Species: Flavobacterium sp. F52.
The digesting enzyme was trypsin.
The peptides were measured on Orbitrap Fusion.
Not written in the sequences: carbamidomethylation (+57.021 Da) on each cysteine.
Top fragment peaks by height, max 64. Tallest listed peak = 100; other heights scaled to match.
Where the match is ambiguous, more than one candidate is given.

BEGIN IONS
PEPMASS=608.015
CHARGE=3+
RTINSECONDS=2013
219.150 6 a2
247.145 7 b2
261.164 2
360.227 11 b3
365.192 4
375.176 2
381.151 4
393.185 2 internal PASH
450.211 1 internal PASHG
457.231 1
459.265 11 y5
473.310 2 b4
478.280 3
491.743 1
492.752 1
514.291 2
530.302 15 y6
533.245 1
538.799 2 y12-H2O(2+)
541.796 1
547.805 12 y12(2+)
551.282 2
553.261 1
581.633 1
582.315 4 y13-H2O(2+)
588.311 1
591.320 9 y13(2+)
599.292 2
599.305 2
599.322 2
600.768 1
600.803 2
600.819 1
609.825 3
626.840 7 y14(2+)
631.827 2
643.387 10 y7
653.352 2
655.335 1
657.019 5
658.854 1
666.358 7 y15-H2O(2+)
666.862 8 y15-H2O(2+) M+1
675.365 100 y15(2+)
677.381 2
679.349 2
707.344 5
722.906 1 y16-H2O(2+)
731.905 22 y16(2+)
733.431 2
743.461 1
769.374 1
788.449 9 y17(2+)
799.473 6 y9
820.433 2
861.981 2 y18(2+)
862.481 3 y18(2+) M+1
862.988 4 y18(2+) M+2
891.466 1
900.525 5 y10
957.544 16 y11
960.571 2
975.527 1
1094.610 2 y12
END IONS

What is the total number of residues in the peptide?
Length: 19 residues.

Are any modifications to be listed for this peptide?
Nope.

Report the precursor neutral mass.
Mass (neutral) 1821.023 Da, computed as (m/z − 1.00728) × 3.

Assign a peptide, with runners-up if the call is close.
* VFLIPASHGTGVIAGGAVR	0.99